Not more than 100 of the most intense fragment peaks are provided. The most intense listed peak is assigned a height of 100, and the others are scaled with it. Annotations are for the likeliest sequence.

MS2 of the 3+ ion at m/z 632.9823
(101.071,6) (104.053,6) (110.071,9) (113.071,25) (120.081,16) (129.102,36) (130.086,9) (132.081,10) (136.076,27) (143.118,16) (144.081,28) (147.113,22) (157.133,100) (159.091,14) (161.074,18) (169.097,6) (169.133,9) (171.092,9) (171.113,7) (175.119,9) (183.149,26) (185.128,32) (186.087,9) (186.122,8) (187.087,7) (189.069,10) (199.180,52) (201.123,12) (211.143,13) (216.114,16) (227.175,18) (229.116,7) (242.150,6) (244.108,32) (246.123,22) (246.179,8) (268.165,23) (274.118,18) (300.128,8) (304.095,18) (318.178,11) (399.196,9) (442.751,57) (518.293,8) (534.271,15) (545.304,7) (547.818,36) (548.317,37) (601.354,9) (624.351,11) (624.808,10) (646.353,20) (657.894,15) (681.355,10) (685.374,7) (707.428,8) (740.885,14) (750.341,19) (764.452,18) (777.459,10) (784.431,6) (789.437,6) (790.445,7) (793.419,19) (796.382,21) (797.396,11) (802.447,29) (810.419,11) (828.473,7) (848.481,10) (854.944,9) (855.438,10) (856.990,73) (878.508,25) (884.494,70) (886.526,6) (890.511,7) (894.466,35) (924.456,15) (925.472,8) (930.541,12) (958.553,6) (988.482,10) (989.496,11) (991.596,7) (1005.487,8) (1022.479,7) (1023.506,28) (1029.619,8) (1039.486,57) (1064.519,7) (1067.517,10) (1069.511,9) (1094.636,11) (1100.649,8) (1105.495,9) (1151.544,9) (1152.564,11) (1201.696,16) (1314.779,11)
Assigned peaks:
147.113  y1
318.178  y3
518.293  y5
681.355  y6
796.382  y7
740.885  y14++
854.944  y16++
189.069  b2
304.095  b3
988.482  b10
129.102  y1-H2O
130.086  y1-NH3
186.122  y2-H2O
161.074  a2
104.053  immonium M
136.076  immonium Y
855.438  y16++ isotope
Sequence: GMDLGTGKDLIDYTVNGK
Assignment confidence: 90%
Modifications: none
Error: -2.5 ppm
Explained intensity: 14%
Backbone bonds with an ion: 9 of 17
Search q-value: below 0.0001
Measured neutral mass: 1895.925 Da
Apparently also in the isolation window: AIGQNVLTAVKPSQLMVK (3+), giving b2 185.128, b3 242.150, y2 246.179, y7 802.447, y8 930.541, y10 1100.649, y11 1201.696, y12 1314.779

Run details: Digestion was done with trypsin. The instrument was Orbitrap Exploris 480, and the fragmentation method was HCD.